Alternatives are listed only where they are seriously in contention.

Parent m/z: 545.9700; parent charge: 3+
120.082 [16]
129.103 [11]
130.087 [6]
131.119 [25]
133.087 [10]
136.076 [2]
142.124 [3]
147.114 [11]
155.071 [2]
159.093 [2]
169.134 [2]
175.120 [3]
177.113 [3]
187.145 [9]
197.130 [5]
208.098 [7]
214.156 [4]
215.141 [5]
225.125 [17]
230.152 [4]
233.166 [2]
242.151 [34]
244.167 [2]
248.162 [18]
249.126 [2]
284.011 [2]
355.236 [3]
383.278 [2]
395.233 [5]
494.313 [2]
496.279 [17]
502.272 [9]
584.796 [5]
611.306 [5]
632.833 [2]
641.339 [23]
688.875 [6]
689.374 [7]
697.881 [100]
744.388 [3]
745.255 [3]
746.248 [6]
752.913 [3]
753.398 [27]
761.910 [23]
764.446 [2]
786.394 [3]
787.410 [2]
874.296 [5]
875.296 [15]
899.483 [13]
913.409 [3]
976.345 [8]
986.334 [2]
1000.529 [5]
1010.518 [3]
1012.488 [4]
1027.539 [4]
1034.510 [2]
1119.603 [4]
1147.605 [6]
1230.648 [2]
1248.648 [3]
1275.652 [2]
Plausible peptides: {"LQILRVGNMDTFTK": "99%"}
Theoretical neutral mass: 1634.8814 Da; Precursor mass error: +4.1 ppm; Intensity explained: 66%; Protein: Toll-like receptor 2 (TLR2, O60603); Protein positions: 151-164; Measured neutral mass: 1634.888 Da
Explained peaks:
147.114: y1
248.162: y2
395.233: y3
496.279: y4
611.306: y5
913.409: y8
1012.488: y9
584.796: y10++
641.339: y11++
697.881: y12++
761.910: y13++
242.151: b2
355.236: b3
129.103: y1-H2O
130.087: y1-NH3
230.152: y2-H2O
688.875: y12-H2O++
689.374: y12-NH3++
752.913: y13-H2O++
753.398: y13-NH3++
225.125: b2-NH3
214.156: a2
249.126: TF internal
383.278: ILR internal
120.082: imm F

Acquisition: Organism(s): Homo sapiens. The proteins had been digested by trypsin. The fragments were produced by HCD.